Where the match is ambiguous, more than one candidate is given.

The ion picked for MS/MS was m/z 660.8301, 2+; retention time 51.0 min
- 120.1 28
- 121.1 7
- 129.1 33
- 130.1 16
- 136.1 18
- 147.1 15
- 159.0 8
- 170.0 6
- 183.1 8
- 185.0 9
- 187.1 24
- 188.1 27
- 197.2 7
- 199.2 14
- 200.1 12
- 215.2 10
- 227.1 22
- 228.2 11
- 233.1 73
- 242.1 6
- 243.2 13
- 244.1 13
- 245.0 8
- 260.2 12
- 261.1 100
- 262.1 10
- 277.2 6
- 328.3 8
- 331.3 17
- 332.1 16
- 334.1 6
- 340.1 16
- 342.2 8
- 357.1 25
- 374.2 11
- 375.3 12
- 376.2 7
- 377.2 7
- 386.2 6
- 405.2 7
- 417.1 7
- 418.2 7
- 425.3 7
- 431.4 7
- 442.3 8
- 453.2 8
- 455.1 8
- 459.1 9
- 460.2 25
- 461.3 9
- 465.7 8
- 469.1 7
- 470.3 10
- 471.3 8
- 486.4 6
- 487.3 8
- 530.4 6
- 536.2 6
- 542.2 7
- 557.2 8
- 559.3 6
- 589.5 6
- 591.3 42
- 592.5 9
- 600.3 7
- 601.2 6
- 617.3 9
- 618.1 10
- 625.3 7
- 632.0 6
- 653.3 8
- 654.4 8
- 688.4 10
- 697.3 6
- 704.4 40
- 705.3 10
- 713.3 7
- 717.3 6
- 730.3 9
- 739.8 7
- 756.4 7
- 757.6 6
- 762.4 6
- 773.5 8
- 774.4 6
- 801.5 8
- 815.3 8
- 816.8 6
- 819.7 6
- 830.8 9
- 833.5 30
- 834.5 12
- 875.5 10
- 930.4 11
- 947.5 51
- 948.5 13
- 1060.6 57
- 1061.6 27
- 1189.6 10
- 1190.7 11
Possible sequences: {"MELNEIMEALK": 0.99}
Monoisotopic mass: 1319.6465 Da | Precursor error: -0.7 ppm | Bond coverage: 9 of 10 | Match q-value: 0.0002 | Source protein: DNA alkylation repair enzyme (Ccel_3386, B8I1N9) | Residues: 1-11 | Precursor neutral mass: 1319.646 Da | Order taken from the database: M7-E8
Matched peaks:
- 129.1: y1-H2O
- 147.1: y1
- 233.1: a2
- 243.2: b2-H2O or y2-NH3
- 260.2: y2
- 261.1: b2
- 331.3: y3
- 374.2: b3
- 442.3: y4-H2O
- 460.2: y4 or a4
- 470.3: b4-H2O
- 591.3: y5
- 592.5: y5 iso1
- 600.3: b5-NH3
- 617.3: b5
- 704.4: y6
- 705.3: y6 iso1
- 713.3: b6-NH3
- 730.3: b6
- 833.5: y7
- 834.5: y7 iso1
- 947.5: y8
- 948.5: y8 iso1
- 1060.6: y9
- 1061.6: y9 iso1
- 1189.6: y10

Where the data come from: Sample conditions: organism: Ruminiclostridium cellulolyticum + Desulfovibrio vulgaris + Methanospirillum hungatei + Methanosaeta concilii; strain: H10 + Hildenborough + JF-1 + GP6; material: cells (quad-culture cell pellet); medium: modified VM medium with 10 g/L cellulose. The protease used was trypsin. MS2 spectra: HCD, acquired on LTQ Orbitrap Elite. Fragments were measured at unit resolution, so match them within 0.5 m/z.